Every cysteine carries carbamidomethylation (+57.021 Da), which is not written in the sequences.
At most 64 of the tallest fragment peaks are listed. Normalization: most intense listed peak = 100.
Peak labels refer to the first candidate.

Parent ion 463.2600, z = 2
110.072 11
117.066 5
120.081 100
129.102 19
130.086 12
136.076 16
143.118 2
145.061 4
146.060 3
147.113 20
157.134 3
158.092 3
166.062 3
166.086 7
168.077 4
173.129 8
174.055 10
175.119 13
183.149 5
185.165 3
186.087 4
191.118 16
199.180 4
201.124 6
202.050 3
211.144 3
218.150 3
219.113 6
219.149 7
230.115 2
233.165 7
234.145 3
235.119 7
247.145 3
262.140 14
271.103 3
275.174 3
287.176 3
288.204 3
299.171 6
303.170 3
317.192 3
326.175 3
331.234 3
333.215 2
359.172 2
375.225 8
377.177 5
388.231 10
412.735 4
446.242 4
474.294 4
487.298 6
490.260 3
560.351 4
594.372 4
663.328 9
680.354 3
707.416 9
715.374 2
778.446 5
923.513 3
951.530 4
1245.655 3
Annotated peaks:
mz,ion
120.08,immonium F
147.11,y(1)
129.10,y(1)-H2O
191.12,a(2)
130.09,y(1)-NH3
707.42,y(6)
219.11,b(2)
201.12,y(2)-NH3
778.45,y(7)
331.23,y(3)
218.15,y(2)
230.12,int. TQ
Candidate sequences:
#1 FAFTQLAK, secure, 99%
Formula: C45H68N10O11 | Monoisotopic mass: 924.5069 Da | Precursor error: -1.6 ppm | Share of listed intensity explained: 44% | Cleavages seen: 5 of 7 | Precursor neutral mass: 924.505 Da

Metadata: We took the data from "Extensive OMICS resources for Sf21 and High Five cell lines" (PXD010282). Organisms in this study: Spodoptera frugiperda and Trichoplusia ni. Sample details: strain: Sf21; material: cells; extract: tryptic peptides, high pH reversed-phase prefractionated; method: MaxQuant Andromeda peak list, HCD FTMS. The protease used was trypsin. Where isotope peaks gave a fragment's charge, it was converted to its singly charged m/z.